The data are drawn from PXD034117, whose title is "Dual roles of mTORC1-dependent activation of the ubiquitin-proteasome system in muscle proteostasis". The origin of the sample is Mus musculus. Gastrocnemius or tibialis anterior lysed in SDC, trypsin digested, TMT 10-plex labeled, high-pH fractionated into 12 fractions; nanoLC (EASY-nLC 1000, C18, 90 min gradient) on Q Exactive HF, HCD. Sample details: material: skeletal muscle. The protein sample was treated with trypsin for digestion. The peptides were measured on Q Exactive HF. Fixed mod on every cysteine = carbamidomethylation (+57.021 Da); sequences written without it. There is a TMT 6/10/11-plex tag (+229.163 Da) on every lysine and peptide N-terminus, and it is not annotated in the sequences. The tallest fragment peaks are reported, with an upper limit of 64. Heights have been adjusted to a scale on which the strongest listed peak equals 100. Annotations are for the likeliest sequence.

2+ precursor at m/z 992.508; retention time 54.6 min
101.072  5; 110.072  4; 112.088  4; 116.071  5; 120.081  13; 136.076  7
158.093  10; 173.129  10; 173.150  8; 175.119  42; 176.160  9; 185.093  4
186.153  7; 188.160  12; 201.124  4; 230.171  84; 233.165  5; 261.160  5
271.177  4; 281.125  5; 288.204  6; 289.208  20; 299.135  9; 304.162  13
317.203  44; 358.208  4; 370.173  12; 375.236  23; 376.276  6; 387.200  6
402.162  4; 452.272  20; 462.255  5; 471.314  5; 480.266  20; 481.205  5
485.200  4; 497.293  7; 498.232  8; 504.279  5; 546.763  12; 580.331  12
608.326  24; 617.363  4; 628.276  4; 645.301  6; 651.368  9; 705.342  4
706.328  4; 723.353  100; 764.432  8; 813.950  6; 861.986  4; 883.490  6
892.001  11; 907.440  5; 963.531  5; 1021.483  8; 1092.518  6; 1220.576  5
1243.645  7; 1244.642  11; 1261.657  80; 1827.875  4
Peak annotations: 175.119 [y(1)] | 288.204 [y(2)] | 375.236 [y(3)] | 504.279 [y(4)] | 617.363 [y(5)] | 764.432 [y(6)] | 963.531 [y(8)] | 1261.657 [y(11)] | 317.203 [b(1)] | 480.266 [b(2)] | 608.326 [b(3)] | 723.353 [b(4)] | 907.440 [b(6)] | 1021.483 [b(7)] | 1092.518 [b(8)] | 1220.576 [b(9)] | 158.093 [y(1)-17] | 271.177 [y(2)-17] | 358.208 [y(3)-17] | 1243.645 [y(11)-18] | 462.255 [b(2)-18] | 705.342 [b(4)-18] | 706.328 [b(4)-17] | 289.208 [a(1)] | 452.272 [a(2)] | 580.331 [a(3)] | 173.129 [int. SI-28] | 185.093 [int. PS] | 201.124 [int. SI] | 233.165 [int. FL-28] | 261.160 [int. FL] | 281.125 [int. PSN-18] | 299.135 [int. PSN] | 370.173 [int. PSNA] | 498.232 [int. PSNAQ] | 645.301 [int. PSNAQF] | 101.072 [imm Q] | 112.088 [imm R-17] | 120.081 [imm F] | 136.076 [imm Y] | 230.171 [cleaved tag]
Likeliest peptide: SYQDPSNAQFLESIR
How sure: 99%
Mods: only the fixed ones; Explained intensity: 80%; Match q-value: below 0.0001; Protein: NSFL1 cofactor p47 (Nsfl1c, Q9CZ44); Protein positions: 200-214; Protein's organism: Mus musculus